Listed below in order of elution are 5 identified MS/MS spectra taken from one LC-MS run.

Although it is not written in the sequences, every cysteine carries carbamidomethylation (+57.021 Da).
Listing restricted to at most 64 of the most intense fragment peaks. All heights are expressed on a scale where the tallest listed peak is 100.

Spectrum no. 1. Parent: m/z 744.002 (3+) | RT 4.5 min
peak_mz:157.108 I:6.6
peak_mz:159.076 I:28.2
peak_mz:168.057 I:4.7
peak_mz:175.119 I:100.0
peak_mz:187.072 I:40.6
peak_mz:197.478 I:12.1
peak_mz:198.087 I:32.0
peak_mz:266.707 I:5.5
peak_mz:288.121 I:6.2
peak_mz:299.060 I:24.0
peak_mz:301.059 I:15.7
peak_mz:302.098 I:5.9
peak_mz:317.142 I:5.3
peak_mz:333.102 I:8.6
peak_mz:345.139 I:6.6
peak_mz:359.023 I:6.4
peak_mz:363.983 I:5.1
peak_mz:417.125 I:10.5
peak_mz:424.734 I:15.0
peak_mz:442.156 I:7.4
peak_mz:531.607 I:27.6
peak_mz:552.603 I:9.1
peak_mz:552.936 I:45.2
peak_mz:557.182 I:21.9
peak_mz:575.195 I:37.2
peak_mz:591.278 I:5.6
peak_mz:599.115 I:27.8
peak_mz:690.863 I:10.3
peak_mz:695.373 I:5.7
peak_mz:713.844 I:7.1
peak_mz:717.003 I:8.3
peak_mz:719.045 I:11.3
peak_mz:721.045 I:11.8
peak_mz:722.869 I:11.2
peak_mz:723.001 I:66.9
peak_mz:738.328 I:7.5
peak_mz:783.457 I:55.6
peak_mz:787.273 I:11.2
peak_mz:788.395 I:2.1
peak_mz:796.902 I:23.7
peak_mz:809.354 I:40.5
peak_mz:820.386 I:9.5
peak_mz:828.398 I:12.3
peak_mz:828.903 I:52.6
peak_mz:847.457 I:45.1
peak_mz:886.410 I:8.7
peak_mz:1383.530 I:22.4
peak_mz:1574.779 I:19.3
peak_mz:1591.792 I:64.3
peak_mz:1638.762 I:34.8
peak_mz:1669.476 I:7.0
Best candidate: GTGEDDPDTSRHDIM[Oxidation]AQGRR
Conf.: high
Molecular formula: C86H140N32O36S
Bonds covered: 6 of 19
Matched peaks: y1-H2O at 157.108, b2 at 159.076, y1 at 175.119, b3-H2O at 198.087, TGE internal at 288.121, GED internal at 302.098, a4 at 317.142, b4 at 345.139, GEDD internal at 417.125, b5-H2O at 442.156, b6-H2O at 557.182, b6 at 575.195, y12-NH3++ at 713.844, precursor-NH3+++ at 738.328, y7-CH4SO at 783.457, b8 at 787.273, y14++ at 828.398, y7 at 847.457, b13 at 1383.530, y14-CH4SO at 1591.792, y14-NH3 at 1638.762

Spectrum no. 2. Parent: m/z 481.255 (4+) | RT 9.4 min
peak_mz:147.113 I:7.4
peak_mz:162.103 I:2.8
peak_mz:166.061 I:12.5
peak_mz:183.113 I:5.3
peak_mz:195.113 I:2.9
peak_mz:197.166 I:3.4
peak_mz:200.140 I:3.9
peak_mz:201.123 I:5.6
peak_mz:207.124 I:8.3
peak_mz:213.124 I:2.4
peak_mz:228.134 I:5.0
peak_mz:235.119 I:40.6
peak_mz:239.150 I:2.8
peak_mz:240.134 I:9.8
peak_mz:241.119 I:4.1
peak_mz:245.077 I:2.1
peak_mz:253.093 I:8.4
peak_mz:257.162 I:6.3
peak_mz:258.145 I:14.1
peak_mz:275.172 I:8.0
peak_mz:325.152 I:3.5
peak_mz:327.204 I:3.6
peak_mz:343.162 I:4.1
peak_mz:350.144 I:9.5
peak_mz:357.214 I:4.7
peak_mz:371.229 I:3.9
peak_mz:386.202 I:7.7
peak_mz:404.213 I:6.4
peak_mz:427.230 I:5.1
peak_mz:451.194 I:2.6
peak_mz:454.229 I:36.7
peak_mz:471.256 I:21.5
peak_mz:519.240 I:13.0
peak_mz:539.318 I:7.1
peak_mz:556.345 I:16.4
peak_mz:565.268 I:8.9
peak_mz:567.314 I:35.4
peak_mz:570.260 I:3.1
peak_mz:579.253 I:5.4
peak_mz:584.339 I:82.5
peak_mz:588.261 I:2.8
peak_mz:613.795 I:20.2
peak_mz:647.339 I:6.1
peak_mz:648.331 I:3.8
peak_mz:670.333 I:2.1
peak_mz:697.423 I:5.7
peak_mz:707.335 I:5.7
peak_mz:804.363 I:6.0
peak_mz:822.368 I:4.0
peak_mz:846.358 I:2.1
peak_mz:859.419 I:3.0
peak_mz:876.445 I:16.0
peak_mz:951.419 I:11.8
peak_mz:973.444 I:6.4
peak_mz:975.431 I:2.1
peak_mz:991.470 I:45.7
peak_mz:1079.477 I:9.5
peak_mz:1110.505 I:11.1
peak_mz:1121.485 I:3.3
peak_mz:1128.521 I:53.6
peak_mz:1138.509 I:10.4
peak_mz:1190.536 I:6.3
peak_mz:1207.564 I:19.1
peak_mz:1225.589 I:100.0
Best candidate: KEVNILPHDTQKDEQK
Conf.: very high
Molecular formula: C82H136N24O29
Bonds covered: 13 of 15
Matched peaks: y1 at 147.113, NI-CO internal at 200.140, PH-CO internal at 207.124, NI internal at 228.134, PH internal at 235.119, b2-H2O at 240.134, b2-NH3 at 241.119, DE internal at 245.077, HD internal at 253.093, y2-H2O at 257.162, b2 at 258.145, y2 at 275.172, EVN-H2O internal at 325.152, VNI internal at 327.204, EVN internal at 343.162, PHD internal at 350.144, b3 at 357.214, y3-H2O at 386.202, y3 at 404.213, PHDT internal at 451.194, b4-NH3 at 454.229, b4 at 471.256, y4 at 519.240, a5 at 556.345, b5-NH3 at 567.314, PHDTQ internal at 579.253, b5 at 584.339, y5 at 647.339, b6 at 697.423, y7-NH3 at 859.419, y7 at 876.445, y8-H2O at 973.444, y8 at 991.470, y9-H2O at 1110.505, y9 at 1128.521, y10-H2O at 1207.564, y10 at 1225.589

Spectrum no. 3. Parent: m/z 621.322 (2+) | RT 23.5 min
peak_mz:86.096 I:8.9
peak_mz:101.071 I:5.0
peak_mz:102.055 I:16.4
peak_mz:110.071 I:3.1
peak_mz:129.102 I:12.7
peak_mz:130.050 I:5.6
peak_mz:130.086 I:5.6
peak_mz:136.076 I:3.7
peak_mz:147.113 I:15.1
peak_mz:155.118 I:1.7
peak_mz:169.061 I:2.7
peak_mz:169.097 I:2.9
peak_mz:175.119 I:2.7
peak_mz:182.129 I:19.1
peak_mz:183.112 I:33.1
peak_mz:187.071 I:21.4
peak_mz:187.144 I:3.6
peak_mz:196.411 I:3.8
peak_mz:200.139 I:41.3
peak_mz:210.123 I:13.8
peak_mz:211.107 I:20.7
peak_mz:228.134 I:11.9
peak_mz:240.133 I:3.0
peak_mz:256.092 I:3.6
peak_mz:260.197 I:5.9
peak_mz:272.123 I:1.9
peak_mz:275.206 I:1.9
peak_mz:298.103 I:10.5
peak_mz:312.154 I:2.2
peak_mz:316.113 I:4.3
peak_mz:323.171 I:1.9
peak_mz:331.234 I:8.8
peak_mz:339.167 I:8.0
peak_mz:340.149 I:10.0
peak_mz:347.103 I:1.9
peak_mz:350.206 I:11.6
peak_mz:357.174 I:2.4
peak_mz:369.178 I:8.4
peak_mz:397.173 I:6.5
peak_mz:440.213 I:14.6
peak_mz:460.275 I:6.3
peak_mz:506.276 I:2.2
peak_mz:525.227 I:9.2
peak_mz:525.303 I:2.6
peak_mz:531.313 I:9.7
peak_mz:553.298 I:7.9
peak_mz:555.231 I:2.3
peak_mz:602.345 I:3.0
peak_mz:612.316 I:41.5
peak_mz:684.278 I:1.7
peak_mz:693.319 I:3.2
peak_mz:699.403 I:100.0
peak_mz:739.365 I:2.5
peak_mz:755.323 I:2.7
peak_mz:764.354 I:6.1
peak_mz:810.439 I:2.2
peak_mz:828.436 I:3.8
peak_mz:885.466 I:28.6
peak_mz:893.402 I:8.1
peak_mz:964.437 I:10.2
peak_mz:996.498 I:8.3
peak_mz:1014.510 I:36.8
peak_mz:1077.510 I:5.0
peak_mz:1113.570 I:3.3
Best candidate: QVEGEPAAEALK
Conf.: very high
Molecular formula: C53H88N14O20
Bonds covered: 11 of 11
Matched peaks: Imm-L/I at 86.096, a1 at 101.071, Imm-E at 102.055, y1-H2O at 129.102, y1-NH3 at 130.086, y1 at 147.113, EG-H2O internal at 169.061, PA internal at 169.097, EG internal at 187.071, a2 at 200.139, b2-H2O at 210.123, b2-NH3 at 211.107, b2 at 228.134, PAA internal at 240.133, y2 at 260.197, AAE internal at 272.123, EGE-H2O internal at 298.103, EGE internal at 316.113, y3 at 331.234, b3-H2O at 339.167, b3-NH3 at 340.149, y7++ at 350.206, b3 at 357.174, EPAA internal at 369.178, b4-NH3 at 397.173, PAAEA internal at 440.213, y4 at 460.275, b5-H2O at 525.227, y5 at 531.313, PAAEAL internal at 553.298, y6 at 602.345, precursor-H2O++ at 612.316, b7-H2O at 693.319, y7 at 699.403, b8-H2O at 764.354, y8-H2O at 810.439, y8 at 828.436, y9 at 885.466, b9-H2O at 893.402, b10-H2O at 964.437, y10-H2O at 996.498, y10 at 1014.510, b11-H2O at 1077.510, y11 at 1113.570

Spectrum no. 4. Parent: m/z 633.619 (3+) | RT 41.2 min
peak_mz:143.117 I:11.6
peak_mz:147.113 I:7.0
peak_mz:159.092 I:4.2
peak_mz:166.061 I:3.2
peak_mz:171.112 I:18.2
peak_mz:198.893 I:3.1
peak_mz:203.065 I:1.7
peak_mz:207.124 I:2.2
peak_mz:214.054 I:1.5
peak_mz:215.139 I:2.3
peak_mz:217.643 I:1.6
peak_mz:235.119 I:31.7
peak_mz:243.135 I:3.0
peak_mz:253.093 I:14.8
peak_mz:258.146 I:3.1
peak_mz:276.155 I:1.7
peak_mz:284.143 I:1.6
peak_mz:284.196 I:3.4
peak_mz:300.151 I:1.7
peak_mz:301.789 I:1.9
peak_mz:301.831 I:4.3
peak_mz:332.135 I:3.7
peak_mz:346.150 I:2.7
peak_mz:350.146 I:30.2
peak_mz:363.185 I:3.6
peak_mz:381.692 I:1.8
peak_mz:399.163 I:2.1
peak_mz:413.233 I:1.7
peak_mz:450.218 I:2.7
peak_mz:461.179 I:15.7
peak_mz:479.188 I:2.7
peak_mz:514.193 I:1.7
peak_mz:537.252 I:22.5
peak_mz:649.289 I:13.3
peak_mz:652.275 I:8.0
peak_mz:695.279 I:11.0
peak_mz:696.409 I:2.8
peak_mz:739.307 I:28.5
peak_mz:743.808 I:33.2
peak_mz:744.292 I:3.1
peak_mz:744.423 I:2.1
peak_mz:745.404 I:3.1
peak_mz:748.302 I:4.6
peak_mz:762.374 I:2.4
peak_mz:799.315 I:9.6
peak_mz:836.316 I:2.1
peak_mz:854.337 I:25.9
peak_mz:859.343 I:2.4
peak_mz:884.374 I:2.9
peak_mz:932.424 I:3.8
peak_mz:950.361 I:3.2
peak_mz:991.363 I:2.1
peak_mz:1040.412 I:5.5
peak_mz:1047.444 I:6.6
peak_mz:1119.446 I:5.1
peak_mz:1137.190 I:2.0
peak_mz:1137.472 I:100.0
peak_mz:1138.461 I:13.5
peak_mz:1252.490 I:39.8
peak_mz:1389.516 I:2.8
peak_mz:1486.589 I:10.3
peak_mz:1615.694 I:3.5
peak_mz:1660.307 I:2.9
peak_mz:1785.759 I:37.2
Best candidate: IGIEPHDPWDSDSSSEK
Conf.: very high
Molecular formula: C81H119N21O32
Bonds covered: 16 of 16
Matched peaks: a2 at 143.117, y1 at 147.113, Imm-W at 159.092, b2 at 171.112, DS internal at 203.065, PH-CO internal at 207.124, IE-CO internal at 215.139, PH internal at 235.119, IE internal at 243.135, HD internal at 253.093, y2-H2O at 258.146, y2 at 276.155, b3 at 284.196, PHD internal at 350.146, y3 at 363.185, b7++ at 381.692, DPW internal at 399.163, b4 at 413.233, y4 at 450.218, EPHD internal at 479.188, DPWD internal at 514.193, y5 at 537.252, y6 at 652.275, y12++ at 695.279, y7 at 739.307, y13++ at 743.808, PHDPWD internal at 748.302, b7 at 762.374, y14-H2O++ at 799.315, y8-H2O at 836.316, y8 at 854.337, y16-H2O++ at 884.374, y9 at 1040.412, y10-H2O at 1119.446, y10 at 1137.472, y11 at 1252.490, y13 at 1486.589, y16 at 1785.759

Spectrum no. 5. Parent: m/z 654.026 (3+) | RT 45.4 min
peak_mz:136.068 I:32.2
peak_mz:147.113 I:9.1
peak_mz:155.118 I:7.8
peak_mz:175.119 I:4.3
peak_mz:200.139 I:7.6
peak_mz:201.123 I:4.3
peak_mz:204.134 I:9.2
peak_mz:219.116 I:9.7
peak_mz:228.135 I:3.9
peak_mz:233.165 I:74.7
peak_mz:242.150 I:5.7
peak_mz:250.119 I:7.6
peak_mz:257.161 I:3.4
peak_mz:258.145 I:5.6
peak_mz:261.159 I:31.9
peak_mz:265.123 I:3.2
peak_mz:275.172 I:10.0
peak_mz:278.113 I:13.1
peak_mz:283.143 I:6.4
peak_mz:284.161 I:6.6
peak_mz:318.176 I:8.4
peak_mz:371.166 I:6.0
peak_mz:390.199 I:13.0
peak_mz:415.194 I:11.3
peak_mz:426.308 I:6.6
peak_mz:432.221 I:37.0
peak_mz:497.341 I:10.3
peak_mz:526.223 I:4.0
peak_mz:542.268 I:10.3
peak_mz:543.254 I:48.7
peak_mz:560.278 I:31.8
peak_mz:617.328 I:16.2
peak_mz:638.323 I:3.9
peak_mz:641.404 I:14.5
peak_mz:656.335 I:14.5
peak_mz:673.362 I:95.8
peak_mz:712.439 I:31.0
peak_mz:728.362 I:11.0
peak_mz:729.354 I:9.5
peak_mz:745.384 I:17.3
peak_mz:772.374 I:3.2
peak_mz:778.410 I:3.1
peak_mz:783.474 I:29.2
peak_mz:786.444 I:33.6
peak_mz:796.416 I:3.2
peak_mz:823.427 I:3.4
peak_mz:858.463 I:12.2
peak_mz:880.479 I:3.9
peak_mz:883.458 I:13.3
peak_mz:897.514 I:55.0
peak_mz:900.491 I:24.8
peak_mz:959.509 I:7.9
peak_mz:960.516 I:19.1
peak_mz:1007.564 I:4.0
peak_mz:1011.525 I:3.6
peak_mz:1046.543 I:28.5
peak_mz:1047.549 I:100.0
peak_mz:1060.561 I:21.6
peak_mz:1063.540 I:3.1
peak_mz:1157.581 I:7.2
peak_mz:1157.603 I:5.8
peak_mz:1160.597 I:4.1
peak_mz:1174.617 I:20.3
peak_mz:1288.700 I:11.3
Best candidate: KLALASGAANYNILQNNGK
Conf.: very high
Molecular formula: C85H142N26O27
Bonds covered: 14 of 18
Matched peaks: y1 at 147.113, NI-CO internal at 200.139, y2 at 204.134, NI internal at 228.135, LQ internal at 242.150, NY-CO internal at 250.119, NY internal at 278.113, y3 at 318.176, y4-NH3 at 415.194, b4 at 426.308, y4 at 432.221, b5 at 497.341, y5-NH3 at 543.254, y5 at 560.278, b7 at 641.404, y6-NH3 at 656.335, y6 at 673.362, b8 at 712.439, b9 at 783.474, y7 at 786.444, b10-NH3 at 880.479, y8-NH3 at 883.458, b10 at 897.514, y8 at 900.491, y9-NH3 at 1046.543, b11 at 1060.561, y9 at 1063.540, b12-NH3 at 1157.603, b12 at 1174.617
Likely interfering peptide: FLSTIQNLDQK (2+, m/z 653.85): b2 at 261.159, y2 at 275.172, y3 at 390.199, y5 at 617.328, y6 at 745.384, y7 at 858.463, y8 at 959.509, b10 at 1160.597

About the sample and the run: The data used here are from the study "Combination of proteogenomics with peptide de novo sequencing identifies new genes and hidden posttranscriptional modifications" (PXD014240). The biological source of the sample is Sordaria macrospora. Sample conditions: strain: R19027 (wild type); genotype: wild type; genome: PRJNA391581; material: mycelium; time: 7 days; medium: BMM liquid medium; method: trypsin digestion, pH 8. The peptides result from digestion with trypsin.